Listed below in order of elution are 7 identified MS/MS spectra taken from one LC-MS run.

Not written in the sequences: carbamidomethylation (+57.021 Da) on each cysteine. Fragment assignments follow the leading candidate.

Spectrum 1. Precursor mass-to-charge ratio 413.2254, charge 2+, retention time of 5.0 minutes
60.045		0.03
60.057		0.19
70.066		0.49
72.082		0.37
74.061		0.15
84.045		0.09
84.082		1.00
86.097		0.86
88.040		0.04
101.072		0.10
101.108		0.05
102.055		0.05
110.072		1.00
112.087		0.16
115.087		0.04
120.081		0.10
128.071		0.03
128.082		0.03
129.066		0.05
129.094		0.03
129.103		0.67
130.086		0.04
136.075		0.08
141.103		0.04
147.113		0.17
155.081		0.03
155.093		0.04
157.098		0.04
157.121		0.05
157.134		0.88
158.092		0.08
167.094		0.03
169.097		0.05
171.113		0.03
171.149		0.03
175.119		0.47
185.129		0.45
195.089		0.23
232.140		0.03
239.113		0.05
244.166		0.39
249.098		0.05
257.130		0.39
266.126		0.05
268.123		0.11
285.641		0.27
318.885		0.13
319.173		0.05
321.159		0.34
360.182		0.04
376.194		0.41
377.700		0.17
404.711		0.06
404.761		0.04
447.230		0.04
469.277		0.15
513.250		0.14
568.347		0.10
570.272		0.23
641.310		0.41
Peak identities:
60.05	Imm-S
86.10	Imm-L/I
101.07	internal-AG-CO
110.07	Imm-H
112.09	Imm-R-NH3
129.07	internal-AG
157.13	a_2
158.09	y_1-NH3
167.09	internal-GH-CO
175.12	y_1
185.13	b_2
195.09	internal-GH
257.13	y_5++
266.13	internal-AGH
285.64	y_6++
319.17	y_3
321.16	y_7++
376.19	y_4
377.70	y_8++
404.71	precursor-NH3++
513.25	y_5
570.27	y_6
641.31	y_7
Best match: ALAGHGGSR
Assignment confidence: probable, 90%
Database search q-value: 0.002; Organism: Mus musculus; Measured neutral mass: 824.436 Da

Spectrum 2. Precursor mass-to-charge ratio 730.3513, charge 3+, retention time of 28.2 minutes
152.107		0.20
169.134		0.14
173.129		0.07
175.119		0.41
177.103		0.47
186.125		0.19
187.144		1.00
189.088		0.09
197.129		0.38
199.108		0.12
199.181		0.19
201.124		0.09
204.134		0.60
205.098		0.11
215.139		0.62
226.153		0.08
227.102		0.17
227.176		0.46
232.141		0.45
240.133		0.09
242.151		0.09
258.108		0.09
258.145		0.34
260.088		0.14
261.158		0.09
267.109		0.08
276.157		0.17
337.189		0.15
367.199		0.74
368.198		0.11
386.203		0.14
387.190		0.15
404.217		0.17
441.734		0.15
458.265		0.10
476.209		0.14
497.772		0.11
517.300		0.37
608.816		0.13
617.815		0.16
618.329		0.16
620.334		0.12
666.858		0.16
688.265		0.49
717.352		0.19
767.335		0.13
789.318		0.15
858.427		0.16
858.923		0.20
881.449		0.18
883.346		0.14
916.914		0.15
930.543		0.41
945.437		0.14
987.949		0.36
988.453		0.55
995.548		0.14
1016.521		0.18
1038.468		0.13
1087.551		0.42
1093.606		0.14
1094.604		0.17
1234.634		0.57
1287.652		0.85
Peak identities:
187.14	a_2
197.13	b_2-H2O
215.14	b_2
258.15	y_2-H2O
260.09	internal-SGD
276.16	y_2
386.20	y_3-H2O
387.19	y_3-NH3
404.22	y_3
517.30	y_4
858.43	y_15++
858.92	y_15++ isotope
987.95	y_18++
988.45	y_18++ isotope
1038.47	y_19++
1287.65	y_11
Best match: LTSGDSGFHPETTDQVLQEK
Assignment confidence: probable, 90%
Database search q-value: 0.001; Organism: Mus musculus; Measured neutral mass: 2188.032 Da

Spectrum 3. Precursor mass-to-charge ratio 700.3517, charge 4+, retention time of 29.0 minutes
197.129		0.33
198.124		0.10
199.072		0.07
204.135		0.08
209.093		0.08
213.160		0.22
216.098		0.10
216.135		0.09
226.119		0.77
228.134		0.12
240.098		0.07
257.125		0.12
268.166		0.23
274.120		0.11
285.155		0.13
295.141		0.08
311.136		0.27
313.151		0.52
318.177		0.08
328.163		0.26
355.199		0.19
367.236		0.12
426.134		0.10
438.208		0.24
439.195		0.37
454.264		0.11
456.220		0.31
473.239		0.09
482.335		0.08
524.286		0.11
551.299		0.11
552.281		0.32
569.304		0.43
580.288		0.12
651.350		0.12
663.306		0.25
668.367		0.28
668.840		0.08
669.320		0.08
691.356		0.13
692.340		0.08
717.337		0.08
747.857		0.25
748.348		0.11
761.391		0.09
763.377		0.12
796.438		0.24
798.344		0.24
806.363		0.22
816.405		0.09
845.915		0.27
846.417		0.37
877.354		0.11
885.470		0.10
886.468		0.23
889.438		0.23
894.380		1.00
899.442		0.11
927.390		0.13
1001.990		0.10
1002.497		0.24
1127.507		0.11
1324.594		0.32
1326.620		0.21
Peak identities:
197.13	internal-PV
198.12	internal-QP-CO
204.14	y_2
213.16	internal-IV
216.10	internal-QS
216.14	internal-SK
226.12	internal-QP
228.13	internal-VQ
257.13	internal-QQ
268.17	internal-PVA
295.14	internal-PQS-H2O
311.14	b_3-NH3
313.15	internal-PQS
318.18	y_3
328.16	b_3
355.20	internal-SPVA
367.24	internal-PVAV
438.21	b_4-H2O
439.20	b_4-NH3
454.26	internal-PVAVS
456.22	b_4
551.30	b_5-H2O
552.28	b_5-NH3
569.30	b_5
651.35	b_6-NH3
668.37	b_6
747.86	y_14++
796.44	b_7
845.92	y_16++
846.42	y_16++ isotope
877.35	y_8-NH3
889.44	y_17++
894.38	y_8
1001.99	y_19++
1324.59	y_12
Best match: QAQQIVQPQSPVAVSQSKPGCFDNGK
Assignment confidence: confident, 98%
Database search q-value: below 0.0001; Organism: Mus musculus; Measured neutral mass: 2797.378 Da

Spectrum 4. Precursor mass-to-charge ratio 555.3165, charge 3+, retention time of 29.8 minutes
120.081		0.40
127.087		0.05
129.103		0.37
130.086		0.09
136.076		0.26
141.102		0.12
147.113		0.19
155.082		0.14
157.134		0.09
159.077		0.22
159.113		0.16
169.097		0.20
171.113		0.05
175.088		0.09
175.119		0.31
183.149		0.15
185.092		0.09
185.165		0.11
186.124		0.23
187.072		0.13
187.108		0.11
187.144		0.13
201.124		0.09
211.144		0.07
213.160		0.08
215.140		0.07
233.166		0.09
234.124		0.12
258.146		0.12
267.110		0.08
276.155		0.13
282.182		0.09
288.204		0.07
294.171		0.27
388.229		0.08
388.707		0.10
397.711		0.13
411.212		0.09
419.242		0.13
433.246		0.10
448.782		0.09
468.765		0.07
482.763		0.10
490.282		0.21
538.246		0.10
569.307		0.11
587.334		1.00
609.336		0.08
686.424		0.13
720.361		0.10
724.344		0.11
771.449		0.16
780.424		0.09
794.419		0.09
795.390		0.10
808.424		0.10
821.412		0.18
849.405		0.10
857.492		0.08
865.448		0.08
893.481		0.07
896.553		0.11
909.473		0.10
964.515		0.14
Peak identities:
129.10	a_2
175.12	y_1
258.15	internal-SVA
282.18	internal-ALP
294.17	y_5++
388.71	b_8-H2O++
397.71	b_8++
419.24	y_3
482.76	b_10++
490.28	y_4
587.33	y_5
771.45	y_7
794.42	b_8
893.48	b_9
964.52	b_10
Best match: VGKVEHGSVALPAIMR
Assignment confidence: probable, 90%
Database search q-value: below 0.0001; Organism: Mus musculus; Measured neutral mass: 1662.928 Da

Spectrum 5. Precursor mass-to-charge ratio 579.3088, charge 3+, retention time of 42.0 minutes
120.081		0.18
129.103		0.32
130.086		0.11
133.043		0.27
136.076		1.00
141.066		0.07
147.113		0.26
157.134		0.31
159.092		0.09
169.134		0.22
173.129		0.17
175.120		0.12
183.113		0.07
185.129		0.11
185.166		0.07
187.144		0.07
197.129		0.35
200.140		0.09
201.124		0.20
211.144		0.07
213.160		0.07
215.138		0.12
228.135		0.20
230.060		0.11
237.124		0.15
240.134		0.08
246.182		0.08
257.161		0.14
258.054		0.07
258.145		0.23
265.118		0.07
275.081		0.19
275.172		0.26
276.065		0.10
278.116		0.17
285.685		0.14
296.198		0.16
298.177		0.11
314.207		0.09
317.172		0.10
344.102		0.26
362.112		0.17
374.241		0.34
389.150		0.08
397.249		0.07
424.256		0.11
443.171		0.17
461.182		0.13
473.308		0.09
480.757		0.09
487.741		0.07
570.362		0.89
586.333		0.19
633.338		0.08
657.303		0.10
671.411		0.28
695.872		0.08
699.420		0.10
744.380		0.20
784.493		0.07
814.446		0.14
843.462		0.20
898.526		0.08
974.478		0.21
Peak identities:
129.10	y_1-H2O
130.09	y_1-NH3
133.04	a_1
136.08	Imm-Y
147.11	y_1
169.13	internal-PV-CO
185.17	internal-VL-CO
187.14	internal-LT-CO
197.13	internal-PV
200.14	internal-NL-CO
213.16	internal-VL
215.14	internal-LT
228.14	internal-NL
237.12	internal-TY-CO
257.16	y_2-H2O
258.05	b_2-NH3
258.15	y_2-NH3
265.12	internal-TY
275.08	b_2
275.17	y_2
278.12	internal-YN
285.69	y_5++
296.20	internal-PVV
298.18	internal-TPV
314.21	internal-VLT
344.10	b_3-H2O
362.11	b_3
374.24	y_3
424.26	internal-PVVQ
443.17	b_4-H2O
461.18	b_4
473.31	y_4
570.36	y_5
657.30	b_6-H2O
671.41	y_6
784.49	y_7
Best match: CNSVLTYNLTPVVQK
Assignment confidence: confident, 99%
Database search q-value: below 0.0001; Organism: Mus musculus; Measured neutral mass: 1734.905 Da

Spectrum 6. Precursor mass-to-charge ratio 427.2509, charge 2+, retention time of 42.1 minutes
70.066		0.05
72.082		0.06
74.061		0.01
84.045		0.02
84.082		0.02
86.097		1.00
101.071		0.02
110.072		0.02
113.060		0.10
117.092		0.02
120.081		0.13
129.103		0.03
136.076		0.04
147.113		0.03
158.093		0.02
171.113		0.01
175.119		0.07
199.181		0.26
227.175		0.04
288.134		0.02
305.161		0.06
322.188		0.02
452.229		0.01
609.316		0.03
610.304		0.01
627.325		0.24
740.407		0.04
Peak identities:
74.06	Imm-T
86.10	Imm-L/I
120.08	Imm-F
158.09	y_1-NH3
171.11	internal-LG
175.12	y_1
199.18	a_2
227.18	b_2
305.16	y_2-NH3
322.19	y_2
452.23	y_3-NH3
609.32	y_5-H2O
610.30	y_5-NH3
627.33	y_5
740.41	y_6
Best match: LLGTFFR
Assignment confidence: confident, 98%
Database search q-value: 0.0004; Organism: Mus musculus; Measured neutral mass: 852.487 Da

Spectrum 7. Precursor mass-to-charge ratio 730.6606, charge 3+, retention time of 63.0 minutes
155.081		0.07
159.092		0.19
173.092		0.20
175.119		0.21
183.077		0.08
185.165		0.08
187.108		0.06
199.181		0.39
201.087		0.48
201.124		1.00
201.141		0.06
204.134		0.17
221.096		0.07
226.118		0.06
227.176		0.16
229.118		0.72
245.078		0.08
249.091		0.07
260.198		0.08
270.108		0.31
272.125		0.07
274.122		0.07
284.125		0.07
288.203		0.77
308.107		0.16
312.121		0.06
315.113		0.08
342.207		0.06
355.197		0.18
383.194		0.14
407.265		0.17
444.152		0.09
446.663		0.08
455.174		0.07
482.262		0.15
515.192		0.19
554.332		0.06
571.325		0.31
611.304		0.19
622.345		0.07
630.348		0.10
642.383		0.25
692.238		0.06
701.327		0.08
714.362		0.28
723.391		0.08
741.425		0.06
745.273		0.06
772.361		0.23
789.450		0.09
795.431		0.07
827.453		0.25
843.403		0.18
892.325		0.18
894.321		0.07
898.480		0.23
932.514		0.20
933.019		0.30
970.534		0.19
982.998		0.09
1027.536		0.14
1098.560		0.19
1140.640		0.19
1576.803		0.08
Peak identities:
204.13	y_3++
221.10	a_2
249.09	b_2
260.20	y_2
407.27	y_3
554.33	y_4
692.24	b_6
714.36	y_5
745.27	b_7-H2O
827.45	y_6
892.33	b_8
898.48	y_7
1027.54	y_8
1098.56	y_9
Best match: M(ox)TPGCEAEAEAEALCFFIK
Assignment confidence: confident, 99%
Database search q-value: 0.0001; Organism: Mus musculus; Measured neutral mass: 2188.960 Da

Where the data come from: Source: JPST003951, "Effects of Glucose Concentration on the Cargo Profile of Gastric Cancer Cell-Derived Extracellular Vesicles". The sample was prepared from Mus musculus. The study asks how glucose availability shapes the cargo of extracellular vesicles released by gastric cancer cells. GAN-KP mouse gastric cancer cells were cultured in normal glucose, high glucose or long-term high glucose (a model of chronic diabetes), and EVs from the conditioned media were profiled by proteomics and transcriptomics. EVs isolated from conditioned media of GAN-KP cells; proteins analysed by LC-MS/MS on a Q Exactive and searched against SwissProt Mus musculus. Sample conditions: strain: GAN-KP gastric cancer cells; material: extracellular vesicles from conditioned medium. Enzymatic digestion was performed using trypsin. The spectra were recorded on Q Exactive.